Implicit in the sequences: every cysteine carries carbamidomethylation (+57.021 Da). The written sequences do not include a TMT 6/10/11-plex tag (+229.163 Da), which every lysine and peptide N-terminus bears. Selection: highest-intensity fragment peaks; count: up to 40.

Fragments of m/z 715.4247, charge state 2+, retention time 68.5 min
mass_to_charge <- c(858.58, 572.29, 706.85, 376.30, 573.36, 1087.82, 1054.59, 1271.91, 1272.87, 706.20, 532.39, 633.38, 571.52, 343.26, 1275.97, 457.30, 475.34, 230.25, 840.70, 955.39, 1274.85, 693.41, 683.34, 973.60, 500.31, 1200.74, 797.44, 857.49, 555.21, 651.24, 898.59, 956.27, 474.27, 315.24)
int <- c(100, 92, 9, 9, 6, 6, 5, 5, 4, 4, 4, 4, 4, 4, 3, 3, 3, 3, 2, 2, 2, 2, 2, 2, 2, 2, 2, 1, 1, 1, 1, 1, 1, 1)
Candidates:
  LNDPQTGVK 99%
Mods: only the fixed ones; Molecular formula: C57[13C]8H110N14[15N]2O19; Precursor mass error: +0.4 ppm; Share of listed intensity explained: 79%; Bond coverage: 6 of 8; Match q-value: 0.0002; Measured neutral mass: 1428.835 Da; Residues whose order the peaks leave open: N2-D3, P4-Q5
Matched peaks:
- a1+, 315.24
- b1+, 343.26
- y1+, 376.30
- y2+, 475.34
- y3+, 532.39
- b3+, 572.29
- b3+ M+1, 573.36
- y4+, 633.38
- b5+, 797.44
- y6+, 858.58
- b6+, 898.59
- b7+, 955.39
- b7+ M+1, 956.27
- b8+, 1054.59

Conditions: The sample comes from Paratrimastix pyriformis. Experimental condition: material: cells; tmt channels: differential centrifugation subcellular fractions (LOPIT). Proteolysis was carried out with trypsin. Spectra were acquired by CID fragmentation; the instrument was Orbitrap Fusion. Fragment masses are of low resolution, good to about 0.5 m/z.